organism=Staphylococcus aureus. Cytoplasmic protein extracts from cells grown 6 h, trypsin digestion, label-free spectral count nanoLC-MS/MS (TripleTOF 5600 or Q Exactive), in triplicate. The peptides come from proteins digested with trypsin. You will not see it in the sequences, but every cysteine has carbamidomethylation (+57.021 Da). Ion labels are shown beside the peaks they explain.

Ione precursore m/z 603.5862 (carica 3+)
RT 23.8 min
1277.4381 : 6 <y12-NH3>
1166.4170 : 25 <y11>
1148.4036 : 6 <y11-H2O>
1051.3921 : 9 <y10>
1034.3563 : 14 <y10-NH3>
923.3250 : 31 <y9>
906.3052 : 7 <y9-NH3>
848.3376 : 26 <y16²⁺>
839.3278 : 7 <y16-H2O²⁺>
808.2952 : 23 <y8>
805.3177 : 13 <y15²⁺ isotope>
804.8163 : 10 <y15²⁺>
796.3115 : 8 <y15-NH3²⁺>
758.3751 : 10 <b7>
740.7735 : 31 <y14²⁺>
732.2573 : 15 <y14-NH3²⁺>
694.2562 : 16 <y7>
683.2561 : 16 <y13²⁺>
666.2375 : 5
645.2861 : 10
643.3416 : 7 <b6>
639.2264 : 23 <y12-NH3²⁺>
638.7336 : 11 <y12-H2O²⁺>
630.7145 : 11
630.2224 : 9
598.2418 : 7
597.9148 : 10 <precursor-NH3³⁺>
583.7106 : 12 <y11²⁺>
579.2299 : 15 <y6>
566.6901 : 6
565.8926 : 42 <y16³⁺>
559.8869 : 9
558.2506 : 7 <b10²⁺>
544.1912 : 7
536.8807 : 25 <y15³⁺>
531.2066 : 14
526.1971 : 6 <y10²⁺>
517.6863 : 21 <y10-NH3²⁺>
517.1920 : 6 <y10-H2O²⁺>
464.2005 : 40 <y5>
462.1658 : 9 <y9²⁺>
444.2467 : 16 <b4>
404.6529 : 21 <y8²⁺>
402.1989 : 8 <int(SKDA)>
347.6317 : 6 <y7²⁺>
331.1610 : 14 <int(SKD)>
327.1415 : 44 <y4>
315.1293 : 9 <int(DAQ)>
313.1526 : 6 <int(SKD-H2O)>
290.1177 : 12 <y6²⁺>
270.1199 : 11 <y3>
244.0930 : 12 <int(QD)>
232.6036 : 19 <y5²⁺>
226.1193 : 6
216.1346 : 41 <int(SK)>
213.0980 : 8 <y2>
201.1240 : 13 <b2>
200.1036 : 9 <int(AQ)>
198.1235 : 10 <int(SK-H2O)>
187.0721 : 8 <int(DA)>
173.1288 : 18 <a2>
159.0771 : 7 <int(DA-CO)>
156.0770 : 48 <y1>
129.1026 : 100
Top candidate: ISKDAQDQDNDDHGGGH
Reliability: 99%
Next best: n/a
PTMs: none; Formula: C70H105N25O32; Monoisotopic mass: 1807.7357 Da; Mass error: +0.6 ppm; Matched intensity: 82%; Cleavages seen: 15 of 16; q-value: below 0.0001; Protein match: Probable quinol oxidase subunit 2 (qoxA, Q99V36); Residues: 350-366; Organism: Staphylococcus aureus; Precursor neutral mass: 1807.737 Da; Residues the ladder does not order: A5-Q6